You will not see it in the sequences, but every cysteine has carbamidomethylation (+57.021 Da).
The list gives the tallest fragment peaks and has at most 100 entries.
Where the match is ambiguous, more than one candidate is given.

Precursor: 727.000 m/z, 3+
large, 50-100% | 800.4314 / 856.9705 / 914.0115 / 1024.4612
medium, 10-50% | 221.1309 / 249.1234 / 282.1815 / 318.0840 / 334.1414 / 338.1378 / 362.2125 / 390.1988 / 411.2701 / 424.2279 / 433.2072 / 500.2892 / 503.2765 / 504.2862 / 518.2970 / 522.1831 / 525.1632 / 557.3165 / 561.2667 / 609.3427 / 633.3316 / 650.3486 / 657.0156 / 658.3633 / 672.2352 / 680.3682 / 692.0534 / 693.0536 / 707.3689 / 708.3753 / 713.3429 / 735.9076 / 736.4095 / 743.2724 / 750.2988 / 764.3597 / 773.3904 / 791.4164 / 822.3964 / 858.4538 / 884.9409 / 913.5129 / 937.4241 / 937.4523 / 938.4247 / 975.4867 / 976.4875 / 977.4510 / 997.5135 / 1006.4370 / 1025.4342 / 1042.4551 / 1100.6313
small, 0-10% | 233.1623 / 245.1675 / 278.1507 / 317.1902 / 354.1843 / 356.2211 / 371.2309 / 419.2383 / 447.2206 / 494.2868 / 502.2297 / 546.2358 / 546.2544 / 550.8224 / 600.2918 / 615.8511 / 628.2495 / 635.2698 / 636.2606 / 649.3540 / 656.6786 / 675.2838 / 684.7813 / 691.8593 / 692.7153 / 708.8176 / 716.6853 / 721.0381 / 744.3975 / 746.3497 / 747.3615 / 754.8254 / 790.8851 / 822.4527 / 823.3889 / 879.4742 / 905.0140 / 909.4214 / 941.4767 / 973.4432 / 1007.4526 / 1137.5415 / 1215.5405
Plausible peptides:
  LSVAFDMYDISDDGFIDQK, 99%
Molecular formula: C97H143N21O34S
Explained intensity: 33%
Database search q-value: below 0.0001
Observed mass: 2177.978 Da
Interpreted peaks: 282.1815 [b3-18], 334.1414 [int. AFD], 354.1843 [y6^2+], 371.2309 [b4], 390.1988 [y3], 433.2072 [int. VAFD], 500.2892 [b5-18], 503.2765 [y4], 518.2970 [b5], 525.1632 [int. DMYD], 633.3316 [b6], 650.3486 [y5], 707.3689 [y6], 746.3497 [b7-18], 764.3597 [b7], 822.3964 [y7], 909.4214 [b8-18], 937.4241 [y8], 1006.4370 [y9-18], 1024.4612 [y9], 1042.4551 [b9], 1137.5415 [y10]

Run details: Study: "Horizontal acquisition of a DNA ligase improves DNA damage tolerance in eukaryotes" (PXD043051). Origin (species): Adineta vaga. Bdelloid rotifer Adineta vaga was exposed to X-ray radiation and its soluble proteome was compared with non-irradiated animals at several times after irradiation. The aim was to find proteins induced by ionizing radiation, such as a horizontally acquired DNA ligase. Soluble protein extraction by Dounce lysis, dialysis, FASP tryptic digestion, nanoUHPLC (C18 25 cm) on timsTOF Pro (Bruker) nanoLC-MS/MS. Sample details: material: whole animal soluble protein extract. enzyme=trypsin. The mass spectrometer used for acquisition was timsTOF Pro.